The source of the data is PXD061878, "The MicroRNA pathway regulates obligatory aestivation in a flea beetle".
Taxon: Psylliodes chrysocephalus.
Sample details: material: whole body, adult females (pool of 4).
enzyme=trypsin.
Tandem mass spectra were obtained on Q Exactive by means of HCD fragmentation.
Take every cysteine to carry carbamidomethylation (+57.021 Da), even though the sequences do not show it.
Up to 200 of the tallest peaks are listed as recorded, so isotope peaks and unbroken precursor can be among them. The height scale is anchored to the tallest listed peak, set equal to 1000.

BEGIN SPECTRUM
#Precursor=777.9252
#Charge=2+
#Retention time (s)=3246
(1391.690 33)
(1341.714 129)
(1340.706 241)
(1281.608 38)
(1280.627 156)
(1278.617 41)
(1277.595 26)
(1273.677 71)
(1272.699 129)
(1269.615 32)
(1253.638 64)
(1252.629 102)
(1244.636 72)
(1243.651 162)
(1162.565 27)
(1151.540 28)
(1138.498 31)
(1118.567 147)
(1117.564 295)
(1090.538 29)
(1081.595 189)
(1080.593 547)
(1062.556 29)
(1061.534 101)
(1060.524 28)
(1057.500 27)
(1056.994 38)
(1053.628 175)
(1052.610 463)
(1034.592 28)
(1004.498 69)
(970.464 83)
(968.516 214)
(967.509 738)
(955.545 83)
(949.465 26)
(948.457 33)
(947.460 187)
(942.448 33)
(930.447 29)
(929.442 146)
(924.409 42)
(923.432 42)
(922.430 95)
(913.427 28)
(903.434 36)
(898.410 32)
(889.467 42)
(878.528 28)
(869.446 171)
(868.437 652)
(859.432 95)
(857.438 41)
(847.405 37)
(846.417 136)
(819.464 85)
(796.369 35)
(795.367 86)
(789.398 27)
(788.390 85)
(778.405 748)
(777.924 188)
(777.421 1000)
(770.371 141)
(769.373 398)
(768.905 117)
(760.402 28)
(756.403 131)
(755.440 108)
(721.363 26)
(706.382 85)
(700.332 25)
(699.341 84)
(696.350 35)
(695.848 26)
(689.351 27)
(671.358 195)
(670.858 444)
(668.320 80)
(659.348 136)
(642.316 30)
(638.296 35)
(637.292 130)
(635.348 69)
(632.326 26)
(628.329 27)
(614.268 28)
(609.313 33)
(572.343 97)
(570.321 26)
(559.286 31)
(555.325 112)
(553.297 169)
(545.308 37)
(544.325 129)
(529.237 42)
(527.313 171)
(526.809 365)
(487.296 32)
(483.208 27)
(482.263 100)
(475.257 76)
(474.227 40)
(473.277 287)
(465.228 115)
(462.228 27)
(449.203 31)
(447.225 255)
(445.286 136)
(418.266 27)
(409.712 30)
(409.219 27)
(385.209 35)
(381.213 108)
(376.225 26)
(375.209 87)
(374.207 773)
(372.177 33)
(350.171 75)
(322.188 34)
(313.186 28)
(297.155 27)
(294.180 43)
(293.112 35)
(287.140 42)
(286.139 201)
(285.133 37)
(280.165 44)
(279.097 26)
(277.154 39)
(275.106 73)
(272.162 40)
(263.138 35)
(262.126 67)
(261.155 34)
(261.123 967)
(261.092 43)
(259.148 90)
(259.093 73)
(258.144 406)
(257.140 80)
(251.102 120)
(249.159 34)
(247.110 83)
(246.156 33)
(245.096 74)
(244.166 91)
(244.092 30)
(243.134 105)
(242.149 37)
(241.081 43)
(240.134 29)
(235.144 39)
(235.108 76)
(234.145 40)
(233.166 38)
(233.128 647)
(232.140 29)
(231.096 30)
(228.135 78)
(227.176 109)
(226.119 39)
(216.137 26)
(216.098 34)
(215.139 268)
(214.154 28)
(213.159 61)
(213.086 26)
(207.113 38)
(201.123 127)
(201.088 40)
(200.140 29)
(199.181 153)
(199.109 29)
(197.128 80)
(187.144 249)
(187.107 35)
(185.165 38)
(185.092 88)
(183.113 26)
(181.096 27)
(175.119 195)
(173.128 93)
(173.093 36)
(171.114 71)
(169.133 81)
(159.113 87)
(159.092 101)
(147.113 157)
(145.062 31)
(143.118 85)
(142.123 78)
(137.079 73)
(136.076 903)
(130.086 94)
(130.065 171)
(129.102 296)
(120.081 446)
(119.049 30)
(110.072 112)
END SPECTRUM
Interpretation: LTPYLVVTDATYAK
How sure: 0.99
Close rivals: -
Elemental formula: C73H115N15O22 | Precursor error: +1.1 ppm | Intensity explained: 37% | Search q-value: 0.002 | From protein: Cytochrome P450 (PSYICH_LOCUS15436, A0A9P0DF42) | Position in protein: 85-98 | Organism: Psylliodes chrysocephalus | Peptide ends: one end was not made by the enzyme | Order not fixed by the main ion series: L1-T2, Y12-A13
Interpreted peaks:
147.113,y1
381.213,y3
482.263,y4
553.297,y5
668.320,y6
769.373,y7
868.437,y8
967.509,y9
1080.593,y10
1243.651,y11
1340.706,y12
670.858,y12²⁺
215.139,b2
475.257,b4
129.102,y1-H2O
130.086,y1-NH3
200.140,y2-H2O
201.123,y2-NH3
465.228,y4-NH3
197.128,b2-H2O
294.180,b3-H2O
187.144,a2
777.924,precursor²⁺
374.207,internal-PYL
376.225,internal-YLV
473.277,internal-PYLV
572.343,internal-PYLVV
136.076,imm(Y)
137.079,imm(Y) 13C
375.209,internal-PYL 13C
671.358,y12²⁺ 13C
770.371,y7 13C
869.446,y8 13C
968.516,y9 13C
1081.595,y10 13C
1341.714,y12 13C